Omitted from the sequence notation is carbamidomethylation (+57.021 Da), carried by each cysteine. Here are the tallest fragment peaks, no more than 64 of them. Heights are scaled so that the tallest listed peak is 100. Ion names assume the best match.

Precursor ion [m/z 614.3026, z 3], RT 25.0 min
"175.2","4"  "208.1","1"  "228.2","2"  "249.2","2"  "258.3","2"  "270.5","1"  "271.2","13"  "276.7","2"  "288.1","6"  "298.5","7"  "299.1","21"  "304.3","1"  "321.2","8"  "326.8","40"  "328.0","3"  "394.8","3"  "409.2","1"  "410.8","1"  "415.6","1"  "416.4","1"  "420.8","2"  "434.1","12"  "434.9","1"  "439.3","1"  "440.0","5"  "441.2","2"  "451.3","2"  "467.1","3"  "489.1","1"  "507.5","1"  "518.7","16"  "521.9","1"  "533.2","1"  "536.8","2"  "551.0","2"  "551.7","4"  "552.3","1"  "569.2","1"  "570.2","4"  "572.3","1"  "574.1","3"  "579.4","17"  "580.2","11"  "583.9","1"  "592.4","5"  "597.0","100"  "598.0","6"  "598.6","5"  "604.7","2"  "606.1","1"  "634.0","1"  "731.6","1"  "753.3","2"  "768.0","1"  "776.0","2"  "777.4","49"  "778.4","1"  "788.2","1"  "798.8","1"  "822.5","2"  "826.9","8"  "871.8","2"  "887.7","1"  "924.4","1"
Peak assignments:
175.2: y1
271.2: y2-NH3
394.8: b9++
434.1: y7++
777.4: y15++ or b16++
826.9: y16++
Best hit: GMVPSGASTGEHEAIELR (0.90)
Chemical formula: C76H125N23O28S; Error: +4.0 ppm; Intensity explained: 21%; Backbone bonds with an ion: 4 of 17; Taxon: Trichococcus patagoniensis

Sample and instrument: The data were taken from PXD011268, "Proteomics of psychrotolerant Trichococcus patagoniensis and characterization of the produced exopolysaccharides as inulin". Material from Trichococcus patagoniensis was analysed. Experimental condition: strain: DSM 18806T; material: cells; treatment: growth at 30 °C; extract: French press lysate, in-gel tryptic digest; fraction: gel slice d. The peptides result from digestion with trypsin. Peptides were fragmented with CID and the spectra were recorded on LTQ Orbitrap. Fragment m/z values are accurate only to about 0.5.